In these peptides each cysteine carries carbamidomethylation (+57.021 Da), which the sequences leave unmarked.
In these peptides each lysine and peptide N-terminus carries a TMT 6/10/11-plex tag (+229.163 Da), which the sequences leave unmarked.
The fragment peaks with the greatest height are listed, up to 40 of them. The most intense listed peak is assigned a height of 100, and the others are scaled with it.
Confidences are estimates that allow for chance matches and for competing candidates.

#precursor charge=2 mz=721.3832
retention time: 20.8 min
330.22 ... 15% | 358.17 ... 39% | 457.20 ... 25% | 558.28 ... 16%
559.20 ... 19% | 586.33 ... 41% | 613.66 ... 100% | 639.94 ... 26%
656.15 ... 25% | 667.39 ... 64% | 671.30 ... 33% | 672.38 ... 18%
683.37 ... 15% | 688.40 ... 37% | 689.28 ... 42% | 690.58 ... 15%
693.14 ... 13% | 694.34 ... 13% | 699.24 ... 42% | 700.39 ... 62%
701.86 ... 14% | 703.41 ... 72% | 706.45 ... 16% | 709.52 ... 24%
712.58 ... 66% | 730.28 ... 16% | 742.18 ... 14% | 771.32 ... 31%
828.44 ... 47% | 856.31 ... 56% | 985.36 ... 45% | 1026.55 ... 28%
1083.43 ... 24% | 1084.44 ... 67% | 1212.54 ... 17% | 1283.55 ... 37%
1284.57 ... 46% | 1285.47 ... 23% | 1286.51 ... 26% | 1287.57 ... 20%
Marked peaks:
| m/z | ion |
|---|---|
| 671.30 | y7 |
| 742.18 | y8 +A |
| 856.31 | y9 +N |
| 985.36 | y10 +E |
| 1084.44 | y11 +V |
| 358.17 | b1 +Q |
| 457.20 | b2 +V |
| 586.33 | b3 +E |
| 700.39 | b4 +N |
| 771.32 | b5 +A |
| 828.44 | b6 +G |
| 1026.55 | b8 +PT |
| 1083.43 | b9 +G |
| 683.37 | b4-NH3 |
| 330.22 | a1 |
| 558.28 | a3 |
| 712.58 | parent-H2O++ |
| 672.38 | y7 isotope |
Putative IDs:
1) QVENAGPTGPSR	near certain
Formula: C57[13C]4H101N18[15N]O21 | Calculated mass: 1440.7524 Da | Precursor neutral mass: 1440.752 Da

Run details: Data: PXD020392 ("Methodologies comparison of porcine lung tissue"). Biological source: Sus scrofa domesticus. Experimental condition: material: lung tissue; tmt mix: control and hydrogen sulfide inhalation lung samples; fraction: fraction 4. For digestion, trypsin was used. The peptide ions were fragmented by CID; the mass spectrometer was Orbitrap Fusion Lumos. Fragment masses are of low resolution, good to about 0.5 m/z.